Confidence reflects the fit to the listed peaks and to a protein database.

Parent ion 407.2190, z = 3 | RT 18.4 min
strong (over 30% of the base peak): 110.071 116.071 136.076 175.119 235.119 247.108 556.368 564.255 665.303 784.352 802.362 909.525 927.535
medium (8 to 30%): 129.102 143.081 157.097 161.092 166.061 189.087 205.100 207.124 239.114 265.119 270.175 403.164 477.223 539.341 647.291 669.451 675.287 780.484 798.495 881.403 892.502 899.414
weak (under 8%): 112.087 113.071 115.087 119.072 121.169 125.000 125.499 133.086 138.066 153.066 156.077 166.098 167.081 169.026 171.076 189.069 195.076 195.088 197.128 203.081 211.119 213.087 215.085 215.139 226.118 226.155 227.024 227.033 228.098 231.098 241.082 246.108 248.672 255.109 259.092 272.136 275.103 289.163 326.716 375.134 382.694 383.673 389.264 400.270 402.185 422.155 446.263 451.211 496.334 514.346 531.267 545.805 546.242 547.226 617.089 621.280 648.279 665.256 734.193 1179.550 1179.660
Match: EYEELPKRR (confidence 75%) or EYEEIPKRR (confidence 20%)
Assignments (top candidate): 112.087 immonium R-NH3; 136.076 immonium Y; 175.119 y1+; 265.119 a2+; 270.175 y4-NH3++; 275.103 b2-H2O+; 326.716 y5-NH3++; 422.155 b3+; 539.341 y4-NH3+; 545.805 y8++; 556.368 y4+; 669.451 y5+; 780.484 y6-H2O+; 798.495 y6+; 909.525 y7-H2O+; 927.535 y7+
Further peaks fit a co-eluting peptide: STMPHTSGMNR/3 at m/z 406.85, with 189.087 b2+; 289.163 y2+; 477.223 y4+; 564.255 y5+; 665.303 y6+; 802.362 y7+; 899.414 y8+

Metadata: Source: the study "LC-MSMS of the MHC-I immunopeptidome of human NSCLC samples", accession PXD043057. Sample origin: Homo sapiens. Digestion protocol: none (no protease). Measured on orbitrap.